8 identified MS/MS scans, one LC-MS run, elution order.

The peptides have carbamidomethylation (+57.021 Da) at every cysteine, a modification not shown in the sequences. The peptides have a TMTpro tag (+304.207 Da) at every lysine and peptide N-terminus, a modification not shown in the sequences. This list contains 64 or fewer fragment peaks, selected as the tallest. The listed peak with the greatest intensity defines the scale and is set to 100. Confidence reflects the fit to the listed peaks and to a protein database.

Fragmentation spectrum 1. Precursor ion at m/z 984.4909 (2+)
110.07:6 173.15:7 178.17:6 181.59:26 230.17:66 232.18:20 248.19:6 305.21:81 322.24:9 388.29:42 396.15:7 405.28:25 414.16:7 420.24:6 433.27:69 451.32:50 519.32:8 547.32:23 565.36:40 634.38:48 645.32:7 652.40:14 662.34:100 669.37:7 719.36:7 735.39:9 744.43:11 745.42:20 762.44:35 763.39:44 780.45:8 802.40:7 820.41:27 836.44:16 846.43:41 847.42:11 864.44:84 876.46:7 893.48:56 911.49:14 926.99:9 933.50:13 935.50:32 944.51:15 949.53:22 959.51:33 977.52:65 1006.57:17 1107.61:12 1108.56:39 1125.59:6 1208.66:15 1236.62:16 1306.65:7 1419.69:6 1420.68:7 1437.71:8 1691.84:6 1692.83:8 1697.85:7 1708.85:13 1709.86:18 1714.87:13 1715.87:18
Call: QNDTTIMQS(ph)NK
Certainty: 0.99
Matched peaks:
* 305.21 = whole tag
* 405.28 = a1
* 433.27 = b1
* 451.32 = y1
* 519.32 = a2
* 547.32 = b2
* 565.36 = y2
* 634.38 = y3-H3PO4
* 645.32 = b3-NH3
* 662.34 = b3
* 719.36 = y10-H3PO4^2+
* 735.39 = a4
* 762.44 = y4-H3PO4
* 763.39 = b4
* 836.44 = a5
* 846.43 = b5-H2O
* 864.44 = b5
* 893.48 = y5-H3PO4
* 935.50 = prec-H3PO4^2+
* 949.53 = a6
* 959.51 = b6-H2O
* 977.52 = b6
* 1006.57 = y6-H3PO4
* 1107.61 = y7-H3PO4
* 1108.56 = b7
* 1208.66 = y8-H3PO4
* 1236.62 = b8
* 1306.65 = y8
* 1419.69 = b10-H3PO4
* 1420.68 = b10-H3PO4 isotope

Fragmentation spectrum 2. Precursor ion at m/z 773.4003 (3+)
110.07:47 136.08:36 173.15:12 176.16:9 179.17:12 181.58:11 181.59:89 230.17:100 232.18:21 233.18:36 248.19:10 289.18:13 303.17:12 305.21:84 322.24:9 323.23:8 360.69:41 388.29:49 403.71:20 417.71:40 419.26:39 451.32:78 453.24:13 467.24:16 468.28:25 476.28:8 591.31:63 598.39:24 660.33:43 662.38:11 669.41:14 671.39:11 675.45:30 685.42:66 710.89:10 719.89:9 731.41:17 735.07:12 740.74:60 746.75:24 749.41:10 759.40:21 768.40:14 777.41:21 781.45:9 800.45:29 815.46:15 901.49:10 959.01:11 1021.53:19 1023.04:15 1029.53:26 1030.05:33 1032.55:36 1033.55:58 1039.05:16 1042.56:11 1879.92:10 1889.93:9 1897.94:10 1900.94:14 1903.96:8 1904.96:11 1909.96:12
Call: NGDS(ph)VKNDDSFK
Certainty: 0.99
Matched peaks:
* 305.21 = whole tag
* 419.26 = b1
* 451.32 = y1
* 476.28 = b2
* 591.31 = b3
* 598.39 = y2
* 660.33 = b4-H3PO4
* 662.38 = internal KND
* 685.42 = y3
* 710.89 = b8-H3PO4^2+
* 731.41 = y7^2+
* 740.74 = prec-H3PO4^3+
* 759.40 = b5-H3PO4
* 768.40 = b9-H3PO4^2+
* 777.41 = internal KNDD
* 800.45 = y4
* 815.46 = y9-H3PO4^2+
* 901.49 = y11-H3PO4^2+
* 1029.53 = y6

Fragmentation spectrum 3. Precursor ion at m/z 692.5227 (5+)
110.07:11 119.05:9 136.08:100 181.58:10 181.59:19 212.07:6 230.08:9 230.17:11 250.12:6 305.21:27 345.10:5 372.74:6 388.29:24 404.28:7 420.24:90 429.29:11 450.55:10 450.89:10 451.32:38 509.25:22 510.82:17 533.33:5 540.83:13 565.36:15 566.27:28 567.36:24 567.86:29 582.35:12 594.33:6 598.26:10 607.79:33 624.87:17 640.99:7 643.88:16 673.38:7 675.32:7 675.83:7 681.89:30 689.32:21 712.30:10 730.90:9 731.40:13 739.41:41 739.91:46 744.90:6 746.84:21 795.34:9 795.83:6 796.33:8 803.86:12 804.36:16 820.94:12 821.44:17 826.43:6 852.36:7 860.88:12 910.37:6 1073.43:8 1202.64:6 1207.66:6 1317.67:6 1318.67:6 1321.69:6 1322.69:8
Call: DPNRDDNT(ph)YDNNYDNDLYIHRK
Certainty: 0.99
Matched peaks:
* 110.07 = H immonium
* 136.08 = Y immonium
* 230.08 = internal DN
* 305.21 = whole tag
* 345.10 = internal DDN
* 372.74 = y3^2+
* 420.24 = b1
* 429.29 = y4^2+
* 451.32 = y1
* 509.25 = b6^2+
* 510.82 = y5^2+
* 566.27 = b7^2+
* 567.36 = y6^2+
* 567.86 = y6^2+ isotope
* 598.26 = internal PNRDD
* 607.79 = b8-H3PO4^2+
* 624.87 = y7^2+
* 673.38 = y8-NH3^2+
* 681.89 = y8^2+
* 689.32 = b9-H3PO4^2+
* 712.30 = internal PNRDDN
* 730.90 = y9-NH3^2+
* 731.40 = y9-NH3^2+ isotope
* 739.41 = y9^2+
* 739.91 = y9^2+ isotope
* 746.84 = b10-H3PO4^2+
* 795.83 = b10^2+
* 796.33 = b10^2+ isotope
* 803.86 = b11-H3PO4^2+
* 804.36 = b11-H3PO4^2+ isotope
* 820.94 = y10^2+
* 821.44 = y10^2+ isotope
* 860.88 = b12-H3PO4^2+

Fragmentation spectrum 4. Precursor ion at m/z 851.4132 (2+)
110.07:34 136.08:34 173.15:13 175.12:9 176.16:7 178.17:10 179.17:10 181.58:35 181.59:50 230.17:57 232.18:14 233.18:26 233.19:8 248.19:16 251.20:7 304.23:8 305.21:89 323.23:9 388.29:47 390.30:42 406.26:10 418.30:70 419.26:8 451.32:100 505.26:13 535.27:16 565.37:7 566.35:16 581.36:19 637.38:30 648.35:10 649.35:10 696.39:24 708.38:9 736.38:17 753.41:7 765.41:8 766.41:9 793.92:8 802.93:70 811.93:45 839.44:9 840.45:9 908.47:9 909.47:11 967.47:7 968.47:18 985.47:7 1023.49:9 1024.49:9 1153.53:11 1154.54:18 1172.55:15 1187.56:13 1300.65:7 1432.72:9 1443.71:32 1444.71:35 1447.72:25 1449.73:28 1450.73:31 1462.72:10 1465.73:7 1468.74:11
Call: LYDS(ph)SDADK
Certainty: 0.98
Matched peaks:
* 136.08 = Y immonium
* 305.21 = whole tag
* 390.30 = a1
* 418.30 = b1
* 451.32 = y1
* 566.35 = y2
* 581.36 = b2
* 637.38 = y3
* 696.39 = b3
* 765.41 = b4-H3PO4
* 839.44 = y5
* 840.45 = y5 isotope
* 908.47 = y6-H3PO4
* 967.47 = b6-H3PO4
* 1023.49 = y7-H3PO4
* 1024.49 = y7-H3PO4 isotope
* 1153.53 = b8-H3PO4

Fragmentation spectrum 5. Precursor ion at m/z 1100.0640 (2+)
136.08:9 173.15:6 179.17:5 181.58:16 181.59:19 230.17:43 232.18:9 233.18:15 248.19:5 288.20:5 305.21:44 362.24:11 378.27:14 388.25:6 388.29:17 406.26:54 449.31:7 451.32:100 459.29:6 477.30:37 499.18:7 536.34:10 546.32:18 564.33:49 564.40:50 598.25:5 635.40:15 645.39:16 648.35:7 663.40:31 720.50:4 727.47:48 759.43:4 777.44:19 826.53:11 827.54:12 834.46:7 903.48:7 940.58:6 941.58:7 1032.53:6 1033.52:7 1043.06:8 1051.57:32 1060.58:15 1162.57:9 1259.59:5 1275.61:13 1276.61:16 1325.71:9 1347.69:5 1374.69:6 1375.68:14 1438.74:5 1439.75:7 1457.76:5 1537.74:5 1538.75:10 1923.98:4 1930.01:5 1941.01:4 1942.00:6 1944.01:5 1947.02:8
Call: TASVNGS(ph)EENVYLK
Certainty: 0.99
Matched peaks:
* 136.08 = Y immonium
* 305.21 = whole tag
* 378.27 = a1
* 406.26 = b1
* 449.31 = a2
* 451.32 = y1
* 459.29 = b2-H2O
* 477.30 = b2
* 536.34 = a3
* 546.32 = b3-H2O
* 564.33 = b3
* 564.40 = y2
* 635.40 = a4
* 645.39 = b4-H2O
* 663.40 = b4
* 727.47 = y3
* 759.43 = b5-H2O
* 777.44 = b5
* 826.53 = y4
* 834.46 = b6
* 903.48 = b7-H3PO4
* 940.58 = y5
* 1032.53 = b8-H3PO4
* 1033.52 = b8-H3PO4 isotope
* 1275.61 = b10-H3PO4
* 1276.61 = b10-H3PO4 isotope
* 1374.69 = b11-H3PO4
* 1438.74 = y10-H3PO4
* 1439.75 = y10-H3PO4 isotope
* 1537.74 = b12-H3PO4

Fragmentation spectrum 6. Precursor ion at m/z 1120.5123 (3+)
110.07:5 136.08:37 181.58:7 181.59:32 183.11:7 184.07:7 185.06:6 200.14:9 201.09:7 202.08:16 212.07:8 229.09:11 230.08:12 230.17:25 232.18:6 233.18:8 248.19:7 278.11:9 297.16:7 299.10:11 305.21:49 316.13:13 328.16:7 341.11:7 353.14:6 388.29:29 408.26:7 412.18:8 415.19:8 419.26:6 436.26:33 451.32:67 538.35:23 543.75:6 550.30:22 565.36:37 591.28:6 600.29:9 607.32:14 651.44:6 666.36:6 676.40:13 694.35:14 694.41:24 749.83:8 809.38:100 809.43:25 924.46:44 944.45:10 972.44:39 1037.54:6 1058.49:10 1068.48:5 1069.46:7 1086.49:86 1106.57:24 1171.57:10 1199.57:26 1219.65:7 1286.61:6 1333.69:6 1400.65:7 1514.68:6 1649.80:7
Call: MNGSDYNISNNVAEDNIS(ph)IDDENK
Certainty: 0.99
Matched peaks:
* 136.08 = Y immonium
* 184.07 = internal SN-H2O
* 201.09 = internal AE
* 202.08 = internal SN
* 229.09 = internal NN
* 230.08 = internal DN
* 278.11 = internal YN
* 305.21 = whole tag
* 316.13 = internal SNN
* 328.16 = internal NNV
* 408.26 = a1
* 415.19 = internal SNNV
* 436.26 = b1
* 451.32 = y1
* 550.30 = b2
* 565.36 = y2
* 607.32 = b3
* 666.36 = a4
* 676.40 = y3-H2O
* 694.35 = b4
* 694.41 = y3
* 809.38 = b5
* 809.43 = y4
* 924.46 = y5
* 944.45 = a6
* 972.44 = b6
* 1037.54 = y6
* 1058.49 = a7
* 1068.48 = b7-H2O
* 1069.46 = b7-NH3
* 1086.49 = b7
* 1106.57 = y7-H3PO4
* 1171.57 = a8
* 1199.57 = b8
* 1219.65 = y8-H3PO4
* 1286.61 = b9
* 1333.69 = y9-H3PO4
* 1400.65 = b10
* 1514.68 = b11

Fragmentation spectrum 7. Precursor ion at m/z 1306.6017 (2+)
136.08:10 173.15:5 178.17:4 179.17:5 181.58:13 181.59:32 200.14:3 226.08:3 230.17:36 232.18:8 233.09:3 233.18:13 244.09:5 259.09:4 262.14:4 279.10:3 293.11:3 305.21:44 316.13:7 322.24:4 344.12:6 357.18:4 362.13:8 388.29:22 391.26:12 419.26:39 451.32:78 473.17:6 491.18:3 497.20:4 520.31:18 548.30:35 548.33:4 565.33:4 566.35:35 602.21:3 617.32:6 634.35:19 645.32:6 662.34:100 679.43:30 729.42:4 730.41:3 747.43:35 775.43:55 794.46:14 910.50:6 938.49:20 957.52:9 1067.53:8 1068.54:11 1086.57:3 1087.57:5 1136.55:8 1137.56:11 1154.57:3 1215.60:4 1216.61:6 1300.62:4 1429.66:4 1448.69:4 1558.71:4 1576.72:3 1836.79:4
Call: NENIYES(ph)YEEYDIDK
Certainty: 0.85
Other contenders: NENIYESY(ph)EEYDIDK (confidence 0.15)
Matched peaks (first sequence):
* 136.08 = Y immonium
* 226.08 = internal EN-H2O
* 244.09 = internal EN
* 259.09 = internal EE
* 279.10 = internal YD
* 293.11 = internal YE
* 305.21 = whole tag
* 357.18 = internal ENI
* 391.26 = a1
* 419.26 = b1
* 451.32 = y1
* 520.31 = a2
* 548.30 = b2
* 548.33 = y2-H2O
* 566.35 = y2
* 634.35 = a3
* 645.32 = b3-NH3
* 662.34 = b3
* 679.43 = y3
* 747.43 = a4
* 775.43 = b4
* 794.46 = y4
* 910.50 = a5
* 938.49 = b5
* 957.52 = y5
* 1067.53 = b6
* 1086.57 = y6
* 1136.55 = b7-H3PO4
* 1137.56 = b7-H3PO4 isotope
* 1215.60 = y7
* 1216.61 = y7 isotope
* 1576.72 = y10-H3PO4

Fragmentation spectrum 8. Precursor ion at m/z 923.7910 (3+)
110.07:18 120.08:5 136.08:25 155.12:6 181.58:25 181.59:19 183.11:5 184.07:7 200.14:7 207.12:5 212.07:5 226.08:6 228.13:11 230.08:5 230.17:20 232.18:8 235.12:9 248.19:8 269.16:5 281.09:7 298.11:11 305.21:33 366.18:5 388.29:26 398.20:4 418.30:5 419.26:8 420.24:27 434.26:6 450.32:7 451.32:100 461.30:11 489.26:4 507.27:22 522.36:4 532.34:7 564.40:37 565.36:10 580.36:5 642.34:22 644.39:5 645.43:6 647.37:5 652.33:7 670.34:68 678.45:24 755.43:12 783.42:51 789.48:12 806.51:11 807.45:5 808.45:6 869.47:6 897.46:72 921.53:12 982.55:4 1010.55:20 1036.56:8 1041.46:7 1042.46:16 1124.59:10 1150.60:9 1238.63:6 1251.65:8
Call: DSYININNS(ph)LTNDDQNLK
Certainty: 0.95
Matched peaks:
* 136.08 = Y immonium
* 200.14 = internal IN-CO
* 228.13 = internal IN
* 230.08 = internal ND
* 281.09 = internal S(ph)L
* 305.21 = whole tag
* 420.24 = b1
* 451.32 = y1
* 489.26 = b2-H2O
* 507.27 = b2
* 564.40 = y2
* 642.34 = a3
* 652.33 = b3-H2O
* 670.34 = b3
* 678.45 = y3
* 755.43 = a4
* 783.42 = b4
* 789.48 = y4-NH3
* 806.51 = y4
* 869.47 = a5
* 897.46 = b5
* 921.53 = y5
* 982.55 = a6
* 1010.55 = b6
* 1036.56 = y6
* 1124.59 = b7
* 1150.60 = y7
* 1238.63 = b8
* 1251.65 = y8

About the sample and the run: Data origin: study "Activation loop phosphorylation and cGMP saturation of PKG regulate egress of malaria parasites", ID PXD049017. Species: Plasmodium falciparum 3D7. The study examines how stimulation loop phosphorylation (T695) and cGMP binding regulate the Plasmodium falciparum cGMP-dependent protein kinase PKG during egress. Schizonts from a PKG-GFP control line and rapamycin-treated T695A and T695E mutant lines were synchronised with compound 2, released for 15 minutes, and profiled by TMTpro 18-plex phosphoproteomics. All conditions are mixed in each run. Experimental condition: strain: 3D7; material: schizonts; treatment: compound 2 for 2 h then washout for 15 min; extract: phosphopeptides (SMOAC TiO2 and Fe-NTA), high pH reversed-phase fraction; tmt mix: PKG-GFP control, pkg T695A and pkg T695E lines (rapamycin treated), 3 biological x 2 technical replicates; fraction: 4. Peptides were generated by digestion with trypsin. The mass spectrometer used was Orbitrap Eclipse, with HCD as the fragmentation method.